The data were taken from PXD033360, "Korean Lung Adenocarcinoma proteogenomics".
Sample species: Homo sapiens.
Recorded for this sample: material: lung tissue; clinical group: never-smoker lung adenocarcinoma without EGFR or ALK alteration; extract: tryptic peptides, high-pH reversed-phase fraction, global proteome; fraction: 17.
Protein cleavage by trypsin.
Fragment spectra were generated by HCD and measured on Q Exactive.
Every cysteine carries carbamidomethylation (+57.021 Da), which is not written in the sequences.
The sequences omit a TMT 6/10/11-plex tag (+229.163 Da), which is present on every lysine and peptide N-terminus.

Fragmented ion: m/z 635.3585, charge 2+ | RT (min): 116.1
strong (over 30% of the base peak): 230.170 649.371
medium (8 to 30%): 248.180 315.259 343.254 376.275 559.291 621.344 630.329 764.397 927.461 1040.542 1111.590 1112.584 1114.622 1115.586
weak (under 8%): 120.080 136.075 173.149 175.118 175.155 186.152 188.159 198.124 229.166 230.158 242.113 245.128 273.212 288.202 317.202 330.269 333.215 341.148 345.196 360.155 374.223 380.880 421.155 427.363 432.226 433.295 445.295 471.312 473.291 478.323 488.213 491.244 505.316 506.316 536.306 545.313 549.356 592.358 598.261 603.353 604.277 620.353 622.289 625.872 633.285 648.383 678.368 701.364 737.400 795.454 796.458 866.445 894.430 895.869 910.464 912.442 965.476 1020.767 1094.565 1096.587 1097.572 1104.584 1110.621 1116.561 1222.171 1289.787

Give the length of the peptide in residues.
Peptide length = 7 residues.

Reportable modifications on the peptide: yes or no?
Yes. On the peptide: deamidation on N3.

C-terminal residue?
That is lysine (K).

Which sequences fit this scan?
LYN[Deamidated]GSEK
Probability correct: 99%
Close rivals: none found

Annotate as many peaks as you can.
136.075  immonium Y
230.170  whole tag
315.259  a1
343.254  b1
376.275  y1
478.323  a2
505.316  y2
506.316  b2
621.344  b3
649.371  y4
678.368  b4
764.397  y5
927.461  y6

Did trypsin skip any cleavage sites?
There are none.

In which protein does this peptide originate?
Oxysterol-binding protein-related protein 8 (OSBPL8, Q9BZF1), residues 101 to 107.

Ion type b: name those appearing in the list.
b1, b2, b3 and b4.

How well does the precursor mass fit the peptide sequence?
Calc. m/z 635.3582, error +0.5 ppm.